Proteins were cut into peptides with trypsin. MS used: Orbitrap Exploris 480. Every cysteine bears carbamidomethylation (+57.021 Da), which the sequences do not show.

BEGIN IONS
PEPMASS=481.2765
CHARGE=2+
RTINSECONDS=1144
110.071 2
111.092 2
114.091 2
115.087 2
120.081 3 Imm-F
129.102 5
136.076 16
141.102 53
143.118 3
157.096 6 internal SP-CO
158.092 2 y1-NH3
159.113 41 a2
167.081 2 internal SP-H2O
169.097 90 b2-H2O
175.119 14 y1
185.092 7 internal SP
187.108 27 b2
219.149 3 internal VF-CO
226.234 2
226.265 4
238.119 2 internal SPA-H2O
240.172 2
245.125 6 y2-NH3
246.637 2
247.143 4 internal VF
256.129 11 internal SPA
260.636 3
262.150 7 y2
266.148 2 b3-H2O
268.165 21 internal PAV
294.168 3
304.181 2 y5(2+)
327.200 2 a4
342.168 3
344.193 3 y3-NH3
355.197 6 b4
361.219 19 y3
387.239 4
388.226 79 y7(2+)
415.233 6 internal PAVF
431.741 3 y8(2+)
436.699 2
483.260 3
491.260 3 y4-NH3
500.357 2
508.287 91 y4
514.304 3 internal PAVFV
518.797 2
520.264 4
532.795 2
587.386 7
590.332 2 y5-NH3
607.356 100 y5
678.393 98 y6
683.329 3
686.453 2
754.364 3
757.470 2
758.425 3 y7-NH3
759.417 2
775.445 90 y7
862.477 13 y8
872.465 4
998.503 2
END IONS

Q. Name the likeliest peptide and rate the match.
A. VSPAVFVSR [very high]
Likely co-fragmented peptide: RHPEYAVSVLLR, charge 3, m/z 480.61; its peaks: 294.168: b2 | 500.357: y4 | 520.264: b4 | 587.386: y5 | 683.329: b5 | 686.453: y6 | 754.364: b6